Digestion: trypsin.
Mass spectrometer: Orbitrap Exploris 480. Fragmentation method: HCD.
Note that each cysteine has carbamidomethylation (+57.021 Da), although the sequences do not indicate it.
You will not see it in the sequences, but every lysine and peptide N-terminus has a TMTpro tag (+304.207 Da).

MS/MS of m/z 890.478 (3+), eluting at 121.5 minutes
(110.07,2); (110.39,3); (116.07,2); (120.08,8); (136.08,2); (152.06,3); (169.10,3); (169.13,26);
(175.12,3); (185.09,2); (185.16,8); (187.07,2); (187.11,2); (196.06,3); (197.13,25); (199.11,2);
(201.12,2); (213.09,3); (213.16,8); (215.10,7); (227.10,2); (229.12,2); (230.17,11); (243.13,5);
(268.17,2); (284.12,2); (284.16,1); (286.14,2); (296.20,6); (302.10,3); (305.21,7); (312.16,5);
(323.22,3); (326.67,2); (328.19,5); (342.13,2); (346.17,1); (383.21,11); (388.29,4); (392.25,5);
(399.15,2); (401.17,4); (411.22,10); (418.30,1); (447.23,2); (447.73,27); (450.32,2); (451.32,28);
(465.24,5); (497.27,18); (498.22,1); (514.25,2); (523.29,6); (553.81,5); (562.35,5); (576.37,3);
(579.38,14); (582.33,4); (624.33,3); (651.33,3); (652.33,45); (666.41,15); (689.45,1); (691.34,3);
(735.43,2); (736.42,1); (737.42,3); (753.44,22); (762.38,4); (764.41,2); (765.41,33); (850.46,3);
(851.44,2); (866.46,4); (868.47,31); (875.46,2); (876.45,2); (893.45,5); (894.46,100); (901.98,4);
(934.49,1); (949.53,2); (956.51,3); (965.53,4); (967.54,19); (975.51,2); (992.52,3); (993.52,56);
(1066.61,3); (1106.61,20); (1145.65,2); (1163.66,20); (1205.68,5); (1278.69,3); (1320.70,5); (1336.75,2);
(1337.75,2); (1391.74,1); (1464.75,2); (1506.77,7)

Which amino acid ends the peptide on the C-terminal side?
Residue: lysine (K).

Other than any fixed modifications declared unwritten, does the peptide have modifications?
No.

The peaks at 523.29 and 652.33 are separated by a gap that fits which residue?
The difference is 129.04, which corresponds to glutamate (E), residue mass 129.04.

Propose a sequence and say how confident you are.
SMEIEVLVDADPVVDSSQK, 0.99

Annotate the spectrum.
451.32: y1
579.38: y2
666.41: y3
753.44: y4
868.47: y5
967.54: y6
1066.61: y7
1163.66: y8
582.33: y8(2+)
1278.69: y9
1464.75: y11
392.25: b1
523.29: b2
652.33: b3
765.41: b4
894.46: b5
993.52: b6
1106.61: b7
1205.68: b8
1320.70: b9
1391.74: b10
1506.77: b11
562.35: y2-17
735.43: y4-18
736.42: y4-17
850.46: y5-18
851.44: y5-17
949.53: y6-18
1145.65: y8-18
876.45: b5-18
975.51: b6-18
624.33: a3
737.42: a4
866.46: a5
965.53: a6
169.13: internal PV-28
185.09: internal DP-28
185.16: internal VL-28
187.07: internal DA
187.11: internal VD-28
197.13: internal PV
201.12: internal EV-28
213.09: internal DP
213.16: internal VL
215.10: internal VD
229.12: internal EV
243.13: internal EI
284.12: internal ADP
286.14: internal VDA
296.20: internal PVV
302.10: internal DAD
312.16: internal DPV
328.19: internal LVD
399.15: internal DADP
401.17: internal VDAD
411.22: internal DPVV
305.21: intact tag